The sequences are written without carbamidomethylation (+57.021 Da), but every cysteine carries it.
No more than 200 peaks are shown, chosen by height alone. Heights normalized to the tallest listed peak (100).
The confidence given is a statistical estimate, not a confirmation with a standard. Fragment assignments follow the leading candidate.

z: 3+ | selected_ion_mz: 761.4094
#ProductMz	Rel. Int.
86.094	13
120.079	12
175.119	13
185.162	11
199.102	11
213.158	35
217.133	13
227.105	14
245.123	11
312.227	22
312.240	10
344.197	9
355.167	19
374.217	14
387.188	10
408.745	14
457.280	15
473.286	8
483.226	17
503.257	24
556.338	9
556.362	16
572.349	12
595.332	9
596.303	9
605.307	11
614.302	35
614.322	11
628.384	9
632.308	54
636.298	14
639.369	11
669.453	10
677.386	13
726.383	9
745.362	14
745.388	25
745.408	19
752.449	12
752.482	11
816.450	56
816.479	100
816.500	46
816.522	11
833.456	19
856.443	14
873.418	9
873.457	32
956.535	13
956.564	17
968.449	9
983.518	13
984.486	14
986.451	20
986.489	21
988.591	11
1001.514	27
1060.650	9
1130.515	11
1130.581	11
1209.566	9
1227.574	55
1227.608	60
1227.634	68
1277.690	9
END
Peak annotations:
175.119: y1
374.217: y3
503.257: y4
632.308: y5
745.388: y6
873.457: y7
1001.514: y8
1227.608: y10
614.302: y10²⁺
213.158: b2
312.227: b3
556.362: b5
669.453: b6
956.535: b9
984.486: y8-NH3
1209.566: y10-H2O
605.307: y10-H2O²⁺
752.482: b7-H2O
185.162: a2
387.188: internal TGEV
596.303: internal PEQQL
86.094: immonium L/I
Candidates:
- IVVLMLTGEVPEQQLEEAQR	99%
Modifications: none | Calculated mass: 2281.1988 Da | Precursor mass error: +3.3 ppm | Matched intensity: 37% | Bonds covered: 13 of 19 | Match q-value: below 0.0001 | Order not fixed by the main ion series: I1-V2, L4-M5, T7-E9, P11-E12, A18-Q19

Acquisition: The sample originates from Homo sapiens. Protease: trypsin. What were the spectra measured on? TripleTOF 5600.